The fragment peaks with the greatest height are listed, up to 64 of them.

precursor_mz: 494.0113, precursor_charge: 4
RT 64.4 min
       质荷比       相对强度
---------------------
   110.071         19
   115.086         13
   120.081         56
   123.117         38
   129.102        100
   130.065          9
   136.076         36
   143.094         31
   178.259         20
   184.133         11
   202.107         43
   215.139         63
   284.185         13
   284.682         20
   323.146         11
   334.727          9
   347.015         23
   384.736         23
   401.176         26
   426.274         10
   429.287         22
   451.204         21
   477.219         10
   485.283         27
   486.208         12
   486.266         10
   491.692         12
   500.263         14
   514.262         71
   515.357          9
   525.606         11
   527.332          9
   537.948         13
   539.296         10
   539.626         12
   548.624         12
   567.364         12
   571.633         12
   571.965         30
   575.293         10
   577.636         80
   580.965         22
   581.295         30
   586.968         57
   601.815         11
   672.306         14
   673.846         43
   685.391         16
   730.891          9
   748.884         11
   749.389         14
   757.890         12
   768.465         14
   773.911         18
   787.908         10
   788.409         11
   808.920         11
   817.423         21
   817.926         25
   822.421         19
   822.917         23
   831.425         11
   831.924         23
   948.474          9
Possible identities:
  DRELISERWKNFPSPV (90%)
Mods: none
Matched intensity: 26%
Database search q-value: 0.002
Protein: Hemopexin (HPX, P02790)
Position in protein: 82-97
Neutral mass: 1972.016 Da
Annotated peaks: b4 at 514.262; y2 at 215.139; b14+++ at 586.968; imm F at 120.081; y11++ at 673.846; b3 at 401.176; b8++ at 500.263; b12+++ at 525.606; b12++ iso1 at 788.409; b12++ at 787.908; a4 at 486.266

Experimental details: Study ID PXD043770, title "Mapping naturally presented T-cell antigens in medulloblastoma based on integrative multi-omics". The sample derives from Homo sapiens. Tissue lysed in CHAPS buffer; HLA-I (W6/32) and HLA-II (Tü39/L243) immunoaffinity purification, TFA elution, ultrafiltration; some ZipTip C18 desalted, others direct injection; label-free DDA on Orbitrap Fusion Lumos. Sample conditions: material: brain tumor tissue; clinical group: medulloblastoma; extract: HLA class II immunoprecipitation (Tü39 and L243). Sample preparation did not include digestion with a protease. Measured on Orbitrap Fusion Lumos (HCD).